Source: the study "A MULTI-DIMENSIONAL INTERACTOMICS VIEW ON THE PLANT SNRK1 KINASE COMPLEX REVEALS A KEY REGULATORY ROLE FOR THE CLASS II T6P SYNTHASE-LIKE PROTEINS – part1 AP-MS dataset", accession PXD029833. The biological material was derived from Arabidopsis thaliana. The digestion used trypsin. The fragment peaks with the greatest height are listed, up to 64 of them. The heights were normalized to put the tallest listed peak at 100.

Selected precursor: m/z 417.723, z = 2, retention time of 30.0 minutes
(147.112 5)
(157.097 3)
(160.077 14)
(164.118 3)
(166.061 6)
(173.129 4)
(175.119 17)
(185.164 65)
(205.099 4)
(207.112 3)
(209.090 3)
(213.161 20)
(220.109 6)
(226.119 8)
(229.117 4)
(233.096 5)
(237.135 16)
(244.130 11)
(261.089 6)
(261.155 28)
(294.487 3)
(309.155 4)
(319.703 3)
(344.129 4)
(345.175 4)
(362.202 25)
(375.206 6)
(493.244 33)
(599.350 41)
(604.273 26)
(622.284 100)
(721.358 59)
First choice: IVEMTNK
Match confidence: 99%
Other candidates: none
Modifications: none | Molecular formula: C35H63N9O12S | Matched intensity: 73% | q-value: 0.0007 | Precursor neutral mass: 833.431 Da | Residues the ladder does not order: none
Annotated peaks:
147.112: y1
185.164: a2
205.099: internal MT-CO
213.161: b2
229.117: internal VE
233.096: internal MT
244.130: y2-NH3
261.089: internal EM
261.155: y2
345.175: y3-NH3
362.202: y3
493.244: y4
604.273: y5-H2O
622.284: y5
721.358: y6